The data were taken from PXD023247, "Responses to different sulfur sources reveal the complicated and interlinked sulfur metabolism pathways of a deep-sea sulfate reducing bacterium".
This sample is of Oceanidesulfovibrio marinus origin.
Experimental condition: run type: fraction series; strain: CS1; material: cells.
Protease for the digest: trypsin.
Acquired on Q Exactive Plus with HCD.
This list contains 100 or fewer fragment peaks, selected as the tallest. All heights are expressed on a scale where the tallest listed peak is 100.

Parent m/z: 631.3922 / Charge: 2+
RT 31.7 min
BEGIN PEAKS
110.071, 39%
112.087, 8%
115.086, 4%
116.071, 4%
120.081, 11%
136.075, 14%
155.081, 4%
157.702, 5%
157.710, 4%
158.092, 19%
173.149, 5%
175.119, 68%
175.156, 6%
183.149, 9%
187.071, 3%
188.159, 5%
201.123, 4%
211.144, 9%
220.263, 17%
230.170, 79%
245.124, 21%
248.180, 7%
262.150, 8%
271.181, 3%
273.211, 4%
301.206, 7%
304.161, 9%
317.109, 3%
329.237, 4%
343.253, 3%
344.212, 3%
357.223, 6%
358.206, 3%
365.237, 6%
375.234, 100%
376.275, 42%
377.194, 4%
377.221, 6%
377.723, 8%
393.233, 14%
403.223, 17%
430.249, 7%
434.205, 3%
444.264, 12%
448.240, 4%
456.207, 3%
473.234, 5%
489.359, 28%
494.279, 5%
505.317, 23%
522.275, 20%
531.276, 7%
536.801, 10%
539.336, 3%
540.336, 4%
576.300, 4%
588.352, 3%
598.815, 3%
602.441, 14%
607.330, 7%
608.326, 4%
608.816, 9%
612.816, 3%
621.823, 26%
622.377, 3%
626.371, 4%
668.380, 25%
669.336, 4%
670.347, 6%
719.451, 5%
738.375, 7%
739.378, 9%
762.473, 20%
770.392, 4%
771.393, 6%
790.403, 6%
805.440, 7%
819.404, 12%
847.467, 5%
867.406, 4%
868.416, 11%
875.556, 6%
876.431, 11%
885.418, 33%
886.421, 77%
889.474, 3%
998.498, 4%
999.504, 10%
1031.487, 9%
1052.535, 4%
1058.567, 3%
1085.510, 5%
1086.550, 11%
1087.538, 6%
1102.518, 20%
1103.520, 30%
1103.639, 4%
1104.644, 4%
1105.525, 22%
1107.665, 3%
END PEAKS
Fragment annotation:
| m/z | ion |
|---|---|
| 230.170 | whole tag |
| 376.275 | y(1)+ |
| 489.359 | y(2)+ |
| 301.206 | b(1)+ |
| 719.451 | y(4)+ |
| 273.211 | a(1)+ |
| 626.371 | b(4)-H2O+ |
| 622.377 | precursor-H2O++ |
Best candidate: (+229.16)-ALETEIK(+229.16)
Estimated confidence: 90%
Chemical formula: C51[13C]8H102N10[15N]2O17 | Calculated mass: 1260.7695 Da | Precursor error: +0.3 ppm | Backbone bonds with an ion: 4 of 6 | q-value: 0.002 | Neutral mass: 1260.770 Da | Residues whose order the peaks leave open: L2-E3, T4-E5
Further peaks fit a co-eluting peptide: (+229.16)-YEFTDLSR [z=2] - y(1)+ 175.119, y(2)+ 262.150, y(3)+ 375.234, b(2)+ 522.275, y(6)+ 738.375, b(4)+ 770.392, b(5)+ 885.418, b(6)+ 998.498